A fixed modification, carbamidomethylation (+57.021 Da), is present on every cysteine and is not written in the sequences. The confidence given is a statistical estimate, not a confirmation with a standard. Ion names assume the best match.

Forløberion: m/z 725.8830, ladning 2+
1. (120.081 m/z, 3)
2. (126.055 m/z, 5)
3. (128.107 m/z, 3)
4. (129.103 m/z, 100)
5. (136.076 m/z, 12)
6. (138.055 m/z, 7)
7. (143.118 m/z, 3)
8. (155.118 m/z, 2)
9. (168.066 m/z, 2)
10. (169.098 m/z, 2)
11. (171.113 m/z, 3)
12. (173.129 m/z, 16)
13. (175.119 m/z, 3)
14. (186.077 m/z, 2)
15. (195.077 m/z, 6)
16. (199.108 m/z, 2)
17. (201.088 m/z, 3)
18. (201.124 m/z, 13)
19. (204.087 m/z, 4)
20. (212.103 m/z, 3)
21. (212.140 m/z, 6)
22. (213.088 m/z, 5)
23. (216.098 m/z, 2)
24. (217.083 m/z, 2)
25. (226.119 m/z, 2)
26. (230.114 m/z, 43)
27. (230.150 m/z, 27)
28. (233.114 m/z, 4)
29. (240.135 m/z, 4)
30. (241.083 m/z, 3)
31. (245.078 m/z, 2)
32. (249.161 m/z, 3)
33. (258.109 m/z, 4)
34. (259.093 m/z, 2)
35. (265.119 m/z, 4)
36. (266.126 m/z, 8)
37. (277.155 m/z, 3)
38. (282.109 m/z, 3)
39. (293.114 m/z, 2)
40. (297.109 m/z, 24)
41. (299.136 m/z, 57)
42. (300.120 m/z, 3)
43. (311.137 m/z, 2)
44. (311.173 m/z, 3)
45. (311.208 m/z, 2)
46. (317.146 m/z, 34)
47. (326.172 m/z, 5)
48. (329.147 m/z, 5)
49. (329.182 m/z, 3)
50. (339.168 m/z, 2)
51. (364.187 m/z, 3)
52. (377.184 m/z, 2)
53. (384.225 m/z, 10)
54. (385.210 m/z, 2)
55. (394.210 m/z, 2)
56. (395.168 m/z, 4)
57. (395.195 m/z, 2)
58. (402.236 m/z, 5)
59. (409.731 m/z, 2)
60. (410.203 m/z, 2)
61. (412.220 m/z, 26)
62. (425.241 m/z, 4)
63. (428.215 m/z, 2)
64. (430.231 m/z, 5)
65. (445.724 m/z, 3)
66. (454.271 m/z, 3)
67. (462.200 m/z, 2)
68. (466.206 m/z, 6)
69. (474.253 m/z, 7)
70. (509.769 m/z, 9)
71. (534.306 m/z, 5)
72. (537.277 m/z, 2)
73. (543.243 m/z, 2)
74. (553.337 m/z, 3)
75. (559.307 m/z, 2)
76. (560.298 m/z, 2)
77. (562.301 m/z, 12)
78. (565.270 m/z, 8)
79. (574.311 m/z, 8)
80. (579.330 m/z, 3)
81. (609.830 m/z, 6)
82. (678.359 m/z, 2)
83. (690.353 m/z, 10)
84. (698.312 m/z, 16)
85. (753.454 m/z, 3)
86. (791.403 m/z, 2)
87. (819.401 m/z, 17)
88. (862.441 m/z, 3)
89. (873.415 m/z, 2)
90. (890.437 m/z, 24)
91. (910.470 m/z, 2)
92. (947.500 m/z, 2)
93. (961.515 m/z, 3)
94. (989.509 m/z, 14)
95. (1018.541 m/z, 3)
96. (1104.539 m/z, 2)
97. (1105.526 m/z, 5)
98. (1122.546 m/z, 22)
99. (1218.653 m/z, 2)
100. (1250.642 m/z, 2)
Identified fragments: 233.114 is y2, 698.312 is y6, 910.470 is y8, 1122.546 is y10, 1250.642 is y11, 201.124 is b2, 753.454 is b7, 574.311 is b10²⁺, 1218.653 is b11, 609.830 is b11²⁺, 543.243 is y5-H2O, 1104.539 is y10-H2O, 1105.526 is y10-NH3, 311.208 is b3-H2O, 173.129 is a2
Top candidate: VTKPDLVHQEAVD
Posterior probability: 0.75
Other contenders: something unlisted - 0.25
Measured neutral mass: 1449.751 Da

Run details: Conditions of this sample: organism: Mus musculus; material: brain; treatment: sialidase. The peptides result from digestion with trypsin. Setup: Orbitrap Fusion Lumos, HCD.